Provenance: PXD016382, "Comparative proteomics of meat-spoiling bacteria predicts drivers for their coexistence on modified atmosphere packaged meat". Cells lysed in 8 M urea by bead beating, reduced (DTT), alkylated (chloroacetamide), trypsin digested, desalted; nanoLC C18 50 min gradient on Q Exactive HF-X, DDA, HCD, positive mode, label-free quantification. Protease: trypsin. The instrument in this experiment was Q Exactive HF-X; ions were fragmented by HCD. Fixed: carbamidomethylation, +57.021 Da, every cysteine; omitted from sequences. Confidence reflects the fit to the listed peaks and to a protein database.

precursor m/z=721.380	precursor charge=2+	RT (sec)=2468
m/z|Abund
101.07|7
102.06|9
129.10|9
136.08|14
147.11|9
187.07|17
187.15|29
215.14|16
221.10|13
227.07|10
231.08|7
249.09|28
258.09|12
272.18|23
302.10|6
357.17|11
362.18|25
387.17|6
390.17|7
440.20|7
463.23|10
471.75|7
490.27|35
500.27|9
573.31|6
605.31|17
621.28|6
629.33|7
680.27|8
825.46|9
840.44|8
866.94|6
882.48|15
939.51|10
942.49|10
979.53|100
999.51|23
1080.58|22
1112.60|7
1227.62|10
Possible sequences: {"TIM[Oxidation]TPGPVEVEPR": 0.99}
Chemical formula: C62H104N16O21S; Theoretical neutral mass: 1440.7283 Da; Cleavages seen: 7 of 12; Order taken from the database: T1-I2, P7-V8, E9-E11, P12-R13
Peak identities: 272.18: y2, 629.33: y5, 825.46: y7, 882.48: y8, 979.53: y9, 490.27: y9(2+), 1080.58: y10, 1227.62: y11, 215.14: b2, 362.18: b3, 463.23: b4, 605.31: y11-H2O(2+), 187.15: a2, 221.10: internal-M[Oxidation]T-CO, 231.08: internal-M[Oxidation]T-H2O, 249.09: internal-M[Oxidation]T, 102.06: Imm-E